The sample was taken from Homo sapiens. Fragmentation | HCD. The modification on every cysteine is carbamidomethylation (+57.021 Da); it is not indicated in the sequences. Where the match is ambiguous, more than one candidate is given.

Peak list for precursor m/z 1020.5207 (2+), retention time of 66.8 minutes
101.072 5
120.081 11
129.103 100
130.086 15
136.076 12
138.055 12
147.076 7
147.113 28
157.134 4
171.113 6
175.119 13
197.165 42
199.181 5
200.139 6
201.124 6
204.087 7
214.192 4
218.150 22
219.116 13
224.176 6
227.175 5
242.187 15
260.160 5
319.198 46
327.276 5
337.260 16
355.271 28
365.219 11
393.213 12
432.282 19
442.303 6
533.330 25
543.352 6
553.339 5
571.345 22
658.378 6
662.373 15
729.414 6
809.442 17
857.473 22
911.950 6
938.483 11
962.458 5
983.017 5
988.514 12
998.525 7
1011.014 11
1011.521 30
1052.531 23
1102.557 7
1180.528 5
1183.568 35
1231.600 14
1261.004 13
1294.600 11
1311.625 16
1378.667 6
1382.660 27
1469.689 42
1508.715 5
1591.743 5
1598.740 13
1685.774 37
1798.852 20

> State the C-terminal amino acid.
Lysine (K).

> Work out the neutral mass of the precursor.
2039.027 Da, i.e. (m/z − 1.00728) × 2.

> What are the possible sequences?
{"KIISESAQMNEFETLTAK": 0.99}

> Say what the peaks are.
y1 at 147.11; y2 at 218.15; y3 at 319.20; y4 at 432.28; y5 at 533.33; y6 at 662.37; y7 at 809.44; y8 at 938.48; y9 at 1052.53; y10 at 1183.57; y11 at 1311.63; y12 at 1382.66; y13 at 1469.69; y14 at 1598.74; y15 at 1685.77; y16 at 1798.85; b2 at 242.19; b3 at 355.27; b4 at 442.30; b5 at 571.35; b6 at 658.38; b7 at 729.41; b8 at 857.47; b9 at 988.51; b10 at 1102.56; b11 at 1231.60; b12 at 1378.67; b16++ at 911.95; y1-H2O at 129.10; y1-NH3 at 130.09; y2-H2O at 200.14; y2-NH3 at 201.12; y11-NH3 at 1294.60; b2-H2O at 224.18; b3-H2O at 337.26; b5-H2O at 553.34; b14-NH3 at 1591.74; a2 at 214.19; a3 at 327.28; a5 at 543.35; p-H2O++ at 1011.52; internal II-CO at 199.18; internal II at 227.18; Q immonium at 101.07; F immonium at 120.08